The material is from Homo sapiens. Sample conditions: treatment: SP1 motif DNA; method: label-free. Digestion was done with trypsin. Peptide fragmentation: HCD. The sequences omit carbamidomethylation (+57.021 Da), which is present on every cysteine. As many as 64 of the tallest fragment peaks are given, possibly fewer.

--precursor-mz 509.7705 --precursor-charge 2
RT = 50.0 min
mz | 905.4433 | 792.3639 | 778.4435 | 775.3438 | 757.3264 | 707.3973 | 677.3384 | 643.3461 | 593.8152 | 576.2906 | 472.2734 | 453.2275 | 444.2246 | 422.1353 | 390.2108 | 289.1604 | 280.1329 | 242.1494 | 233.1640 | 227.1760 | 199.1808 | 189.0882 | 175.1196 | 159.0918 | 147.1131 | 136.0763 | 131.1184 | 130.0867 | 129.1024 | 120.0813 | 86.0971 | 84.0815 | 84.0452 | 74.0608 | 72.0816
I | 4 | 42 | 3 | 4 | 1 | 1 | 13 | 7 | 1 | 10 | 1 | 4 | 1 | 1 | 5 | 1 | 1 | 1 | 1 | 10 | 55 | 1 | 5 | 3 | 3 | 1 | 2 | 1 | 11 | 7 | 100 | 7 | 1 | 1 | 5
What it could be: {"LLN(deam)TWTNR": 0.99}
Formula: C45H71N13O14
Precursor mass error: +2.1 ppm
Cleavages seen: 7 of 7
Protein's organism: Homo sapiens
Measured neutral mass: 1017.526 Da
Ions assigned:
175.12  y1
289.16  y2
390.21  y3
576.29  y4
677.34  y5
792.36  y6
905.44  y7
453.23  y7++
227.18  b2
280.13  y4-NH3++
775.34  y6-NH3
444.22  y7-H2O++
199.18  a2
74.06  T immonium
86.10  L/I immonium
159.09  W immonium